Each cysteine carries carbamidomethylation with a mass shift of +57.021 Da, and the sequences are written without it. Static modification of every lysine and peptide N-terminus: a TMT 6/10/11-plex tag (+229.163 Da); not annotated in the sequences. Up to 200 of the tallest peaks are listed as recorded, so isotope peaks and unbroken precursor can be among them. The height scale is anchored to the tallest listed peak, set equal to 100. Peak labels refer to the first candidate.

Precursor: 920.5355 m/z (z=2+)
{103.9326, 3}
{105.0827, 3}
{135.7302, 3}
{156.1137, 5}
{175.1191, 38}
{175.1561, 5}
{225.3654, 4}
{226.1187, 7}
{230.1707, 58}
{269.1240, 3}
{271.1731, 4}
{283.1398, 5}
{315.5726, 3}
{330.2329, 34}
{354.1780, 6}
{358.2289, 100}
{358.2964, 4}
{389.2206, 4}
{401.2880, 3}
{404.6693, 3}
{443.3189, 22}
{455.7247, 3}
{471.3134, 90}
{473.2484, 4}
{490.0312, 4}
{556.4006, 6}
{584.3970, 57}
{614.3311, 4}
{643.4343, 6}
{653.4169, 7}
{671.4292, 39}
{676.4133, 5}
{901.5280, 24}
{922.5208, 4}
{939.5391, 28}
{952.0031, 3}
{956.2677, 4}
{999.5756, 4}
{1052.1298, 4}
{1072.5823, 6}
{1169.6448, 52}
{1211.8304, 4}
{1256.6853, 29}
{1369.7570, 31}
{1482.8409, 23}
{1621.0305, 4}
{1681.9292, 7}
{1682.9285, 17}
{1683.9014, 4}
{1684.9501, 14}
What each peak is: 358.2289 [b1], 471.3134 [b2], 230.1707 [cleaved tag], 584.3970 [b3], 1169.6448 [y11], 671.4292 [b4], 175.1191 [y1], 330.2329 [a1], 1369.7570 [y13], 1256.6853 [y12], 939.5391 [b7], 901.5280 [y8], 1482.8409 [y14], 443.3189 [a2], 653.4169 [b4-18], 226.1187 [int. PQ], 354.1780 [int. PQGA], 643.4343 [a4], 556.4006 [a3], 1072.5823 [y10], 283.1398 [int. PQG], 676.4133 [y6], 922.5208 [b7-17], 271.1731 [y2-17], 614.3311 [int. PQGAFL], 389.2206 [int. GAFL], 269.1240 [int. PGN], 401.2880 [y3]
Peptide candidates: {"QLLSPGNPQGAFLIR": "99%"}
Mods: only the fixed ones
Chemical formula: C81[13C]4H139N22[15N]O22
Theoretical neutral mass: 1839.0570 Da
Intensity explained: 86%
Cleavages seen: 9 of 14
Protein match: Tyrosine-protein kinase Fgr (FGR, P09769)
Species: Homo sapiens
Measured neutral mass: 1839.056 Da
Stretches of unproven order: G6-N7, P8-Q9, G10-F12

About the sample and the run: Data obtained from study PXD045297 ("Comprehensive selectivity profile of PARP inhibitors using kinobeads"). Source species: Homo sapiens. Digest: trypsin.